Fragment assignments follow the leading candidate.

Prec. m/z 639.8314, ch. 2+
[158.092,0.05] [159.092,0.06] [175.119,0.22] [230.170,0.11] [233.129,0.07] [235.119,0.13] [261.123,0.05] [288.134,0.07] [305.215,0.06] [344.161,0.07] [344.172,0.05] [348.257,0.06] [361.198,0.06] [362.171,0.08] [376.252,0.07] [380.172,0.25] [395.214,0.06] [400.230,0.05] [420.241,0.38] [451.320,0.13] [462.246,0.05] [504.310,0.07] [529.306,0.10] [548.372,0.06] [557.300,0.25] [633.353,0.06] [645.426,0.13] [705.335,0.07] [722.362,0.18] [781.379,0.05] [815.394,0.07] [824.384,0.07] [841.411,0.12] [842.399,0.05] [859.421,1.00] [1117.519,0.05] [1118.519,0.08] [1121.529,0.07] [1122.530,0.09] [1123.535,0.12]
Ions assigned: y6 = 859.421 | b1 = 420.241 | b2 = 557.300 | y1 = 175.119 | y5 = 722.362 | HP internal = 235.119 | y6-H2O = 841.411 | a2 = 529.306 | PYT internal = 362.171 | TW internal = 288.134 | PY-CO internal = 233.129 | PYT-H2O internal = 344.161 | y5-NH3 = 705.335 | immonium W = 159.092 | whole tag = 305.215 | y2 = 361.198 | y6-NH3 = 842.399 | y1-NH3 = 158.092 | y2-NH3 = 344.172 | y3 = 462.246 | PY internal = 261.123
Call: [+304.2071]-DHPYTWR
P(correct): 95%
Error: +0.4 ppm; Share of listed intensity explained: 66%; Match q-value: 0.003; Protein: Protein phosphatase methylesterase 1 (Ppme1, Q4FZT2); Position in protein: 282-288; Measured neutral mass: 1277.648 Da; Order not shown by the fragments: P3-Y4

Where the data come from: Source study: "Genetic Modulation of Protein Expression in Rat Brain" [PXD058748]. The sample material stems from Rattus norvegicus. Proteins were proteolysed with trypsin. MS instrument: Orbitrap Fusion | fragmentation: HCD.